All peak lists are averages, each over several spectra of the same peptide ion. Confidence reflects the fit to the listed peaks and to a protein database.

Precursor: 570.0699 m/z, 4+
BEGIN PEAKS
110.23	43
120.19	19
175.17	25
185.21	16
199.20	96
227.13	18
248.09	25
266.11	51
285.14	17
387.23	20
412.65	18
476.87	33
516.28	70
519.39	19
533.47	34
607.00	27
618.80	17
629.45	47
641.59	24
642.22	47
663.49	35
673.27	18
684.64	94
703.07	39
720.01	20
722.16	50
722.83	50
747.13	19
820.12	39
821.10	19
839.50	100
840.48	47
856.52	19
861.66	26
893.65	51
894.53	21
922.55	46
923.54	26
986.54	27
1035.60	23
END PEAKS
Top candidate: IIGAHFFSPAHIM(ox)PLLEIVR
Confidence: 99%
Modified residues: oxidation on M13
Molecular formula: C108H169N27O25S
Marked peaks:
m/z 110.23: imm(H)
m/z 120.19: imm(F)
m/z 175.17: y1
m/z 199.20: a2
m/z 227.13: b2
m/z 266.11: b3-H2O
m/z 387.23: y3
m/z 516.28: y4
m/z 618.80: y10^2
m/z 629.45: y5
m/z 684.64: y18^3
m/z 703.07: y12^2
m/z 720.01: b13^2
m/z 722.16: y19^3
m/z 820.12: y14^2
m/z 839.50: y7
m/z 840.48: y7 M+1
m/z 893.65: y15^2
m/z 986.54: y8

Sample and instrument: Sample: Zea mays. Dissociation method: HCD. The fragment scans are low resolution (about ±0.5 m/z).